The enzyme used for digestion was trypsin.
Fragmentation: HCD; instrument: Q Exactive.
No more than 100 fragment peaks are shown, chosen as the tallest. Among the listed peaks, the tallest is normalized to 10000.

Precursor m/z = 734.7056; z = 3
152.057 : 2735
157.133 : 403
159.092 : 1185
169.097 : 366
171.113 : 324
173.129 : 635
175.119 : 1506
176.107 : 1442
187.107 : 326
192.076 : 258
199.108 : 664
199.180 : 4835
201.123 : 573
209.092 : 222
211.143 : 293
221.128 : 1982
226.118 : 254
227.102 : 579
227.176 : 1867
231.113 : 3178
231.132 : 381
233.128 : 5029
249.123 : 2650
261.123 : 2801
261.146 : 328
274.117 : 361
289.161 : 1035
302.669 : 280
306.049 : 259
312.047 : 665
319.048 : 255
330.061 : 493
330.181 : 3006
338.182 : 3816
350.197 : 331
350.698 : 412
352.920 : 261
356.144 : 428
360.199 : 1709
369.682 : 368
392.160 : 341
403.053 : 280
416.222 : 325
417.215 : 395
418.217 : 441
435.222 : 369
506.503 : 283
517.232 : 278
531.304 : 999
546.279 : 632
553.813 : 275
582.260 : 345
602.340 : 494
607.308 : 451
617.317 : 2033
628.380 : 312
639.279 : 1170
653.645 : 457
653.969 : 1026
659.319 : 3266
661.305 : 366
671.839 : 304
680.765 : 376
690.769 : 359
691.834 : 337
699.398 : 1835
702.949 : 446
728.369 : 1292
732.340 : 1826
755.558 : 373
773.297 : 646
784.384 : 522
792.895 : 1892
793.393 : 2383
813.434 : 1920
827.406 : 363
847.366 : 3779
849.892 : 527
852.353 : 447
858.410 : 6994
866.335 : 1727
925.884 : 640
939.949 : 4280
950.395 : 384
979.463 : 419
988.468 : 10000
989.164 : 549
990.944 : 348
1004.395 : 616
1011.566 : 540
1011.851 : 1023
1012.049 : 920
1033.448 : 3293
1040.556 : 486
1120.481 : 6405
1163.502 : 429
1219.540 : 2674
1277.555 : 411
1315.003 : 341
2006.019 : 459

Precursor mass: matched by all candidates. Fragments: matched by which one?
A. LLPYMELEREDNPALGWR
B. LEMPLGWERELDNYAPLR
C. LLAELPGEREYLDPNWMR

LLPYMELEREDNPALGWR, candidate A. Match counts for b and y ions: 14 for A, 2 for B and 3 for C.

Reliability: confident
Peaks accounted for:
ion	m/z
y(16)++	988.47
y(14)++	858.41
a(2)	199.18
y(15)++	939.95
y(16)+++	659.32
y(13)++ isotope	793.39
y(7)	813.43
y(13)++	792.90
b(2)	227.18
y(6)	699.40
y(1)	175.12
y(12)++	728.37
Imm-W	159.09
y(4)	531.30
y(14)-NH3++	849.89
y(13)-NH3++	784.38
y(5)	602.34
y(10)++	607.31
y(3)	418.22
y(16)-H2O++	979.46
b(14)-H2O++	827.41
internal PYM	392.16
y(6)++	350.20
Further peaks fit a co-eluting peptide: FTVSWDDAWAGGR, charge 2, m/z 734.34; its peaks: b(2) 249.12, y(3) 289.16, y(4) 360.20, b(4) 435.22, y(5) 546.28, y(6) 617.32, y(7) 732.34, y(8) 847.37, y(9) 1033.45, y(10) 1120.48, y(11) 1219.54